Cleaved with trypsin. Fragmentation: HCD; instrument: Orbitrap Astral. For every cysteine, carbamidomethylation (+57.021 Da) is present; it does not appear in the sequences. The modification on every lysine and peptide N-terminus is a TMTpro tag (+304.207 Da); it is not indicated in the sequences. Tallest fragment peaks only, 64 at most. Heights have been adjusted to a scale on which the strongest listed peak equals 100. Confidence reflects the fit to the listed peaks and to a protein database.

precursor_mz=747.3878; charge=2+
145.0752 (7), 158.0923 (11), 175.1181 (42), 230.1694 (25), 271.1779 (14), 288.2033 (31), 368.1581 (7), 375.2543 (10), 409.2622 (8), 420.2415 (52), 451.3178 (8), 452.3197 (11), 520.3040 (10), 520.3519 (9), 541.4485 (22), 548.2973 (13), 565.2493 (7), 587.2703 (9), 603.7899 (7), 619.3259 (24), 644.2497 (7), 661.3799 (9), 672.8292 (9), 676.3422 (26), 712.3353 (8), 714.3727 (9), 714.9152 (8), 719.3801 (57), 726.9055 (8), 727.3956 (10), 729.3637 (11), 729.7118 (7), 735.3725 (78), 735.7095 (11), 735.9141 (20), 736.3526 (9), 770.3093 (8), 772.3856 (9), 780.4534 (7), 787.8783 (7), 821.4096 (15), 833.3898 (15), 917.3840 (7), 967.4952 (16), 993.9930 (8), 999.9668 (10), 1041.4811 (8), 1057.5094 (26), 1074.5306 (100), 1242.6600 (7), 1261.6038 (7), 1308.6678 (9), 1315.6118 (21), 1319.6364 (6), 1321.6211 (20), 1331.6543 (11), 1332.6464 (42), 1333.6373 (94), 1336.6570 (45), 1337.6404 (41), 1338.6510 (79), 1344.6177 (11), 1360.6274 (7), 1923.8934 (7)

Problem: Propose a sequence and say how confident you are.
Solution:
  DQLCQQELR - 99%

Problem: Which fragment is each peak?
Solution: {"1074.5306": "y(8)", "420.2415": "b(1)", "175.1181": "y(1)", "288.2033": "y(2)", "1057.5094": "y(8)-NH3", "833.3898": "y(6)", "821.4096": "b(4)", "271.1779": "y(2)-NH3", "548.2973": "b(2)", "158.0923": "y(1)-NH3", "520.3040": "a(2)", "661.3799": "b(3)"}

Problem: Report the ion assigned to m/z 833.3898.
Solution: The annotation at m/z 833.3898 is y(6), which stands for the last 6 residues (CQQELR), charge 1+.